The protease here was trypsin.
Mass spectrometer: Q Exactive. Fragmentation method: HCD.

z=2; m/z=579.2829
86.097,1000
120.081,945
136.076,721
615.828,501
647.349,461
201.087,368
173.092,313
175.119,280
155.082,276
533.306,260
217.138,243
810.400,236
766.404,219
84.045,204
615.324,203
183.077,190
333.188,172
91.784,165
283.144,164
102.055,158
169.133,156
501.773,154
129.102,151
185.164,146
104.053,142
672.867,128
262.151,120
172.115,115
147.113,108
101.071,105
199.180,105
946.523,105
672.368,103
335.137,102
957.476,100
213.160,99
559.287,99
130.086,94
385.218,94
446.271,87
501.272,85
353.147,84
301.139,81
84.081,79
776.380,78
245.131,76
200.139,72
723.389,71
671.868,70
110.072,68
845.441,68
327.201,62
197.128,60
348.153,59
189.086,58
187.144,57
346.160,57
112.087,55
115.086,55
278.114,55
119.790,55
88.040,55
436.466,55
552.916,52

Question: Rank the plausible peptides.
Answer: EAFYNSLASR 99%

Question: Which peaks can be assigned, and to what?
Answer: 84.045 [Imm-E-H2O] | 86.097 [Imm-L/I] | 102.055 [a1] | 112.087 [Imm-R-NH3] | 120.081 [Imm-F] | 136.076 [Imm-Y] | 173.092 [a2] | 175.119 [y1] | 183.077 [b2-H2O] | 201.087 [b2] | 262.151 [y2] | 278.114 [int. YN] | 333.188 [y3] | 348.153 [b3] | 446.271 [y4] | 533.306 [y5] | 647.349 [y6] | 810.400 [y7] | 957.476 [y8]

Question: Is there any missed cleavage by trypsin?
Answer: No site was missed.